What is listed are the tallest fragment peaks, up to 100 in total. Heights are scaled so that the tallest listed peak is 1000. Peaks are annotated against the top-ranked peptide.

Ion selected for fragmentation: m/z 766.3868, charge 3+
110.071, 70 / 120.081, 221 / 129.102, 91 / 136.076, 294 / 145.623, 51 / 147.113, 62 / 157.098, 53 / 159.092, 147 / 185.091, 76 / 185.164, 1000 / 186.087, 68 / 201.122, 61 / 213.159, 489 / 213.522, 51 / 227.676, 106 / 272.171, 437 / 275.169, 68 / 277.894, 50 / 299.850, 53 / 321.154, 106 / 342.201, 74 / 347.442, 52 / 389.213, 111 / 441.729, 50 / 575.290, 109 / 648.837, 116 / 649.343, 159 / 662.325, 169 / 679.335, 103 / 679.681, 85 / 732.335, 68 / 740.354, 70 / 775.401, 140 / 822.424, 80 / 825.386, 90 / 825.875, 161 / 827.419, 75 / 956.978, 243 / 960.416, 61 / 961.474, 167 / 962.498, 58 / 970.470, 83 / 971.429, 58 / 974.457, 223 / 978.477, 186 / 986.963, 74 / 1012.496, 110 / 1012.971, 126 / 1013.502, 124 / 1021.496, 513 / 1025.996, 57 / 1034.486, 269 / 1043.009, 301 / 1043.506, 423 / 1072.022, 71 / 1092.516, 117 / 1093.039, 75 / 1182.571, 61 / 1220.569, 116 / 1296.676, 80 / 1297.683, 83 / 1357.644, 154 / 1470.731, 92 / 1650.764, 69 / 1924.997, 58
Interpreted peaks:
185.16	a2
213.16	b2
1043.51	y16++ iso1
1043.01	y16++
1034.49	y16-NH3++
978.48	y15++
662.33	y5
961.47	y7
1357.64	y10
159.09	immonium W
775.40	y6
1092.52	y8
1220.57	y9
389.21	y3
575.29	y4
679.34	y10++
1470.73	y11
129.10	y1-H2O
827.42	b7
342.20	b3
110.07	immonium H
186.09	int GQ
275.17	y2
147.11	y1
201.12	int LS
Peptide: LVEGQEK(carb)LHQMWLSWNQK
Probability correct: 90%
Modified residues: carbamylation on K7
Mass error: -1.6 ppm
Cleavages seen: 13 of 17
Species: Homo sapiens
Stretches of unproven order: L1-V2, G4-K7

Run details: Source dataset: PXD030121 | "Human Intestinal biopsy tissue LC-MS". The material is from Homo sapiens. Sample details: material: colon biopsy tissue; clinical group: severe ulcerative colitis; treatment: none (no infliximab history). The peptides result from digestion with trypsin. Which instrument and fragmentation? Orbitrap Exploris 480 and HCD.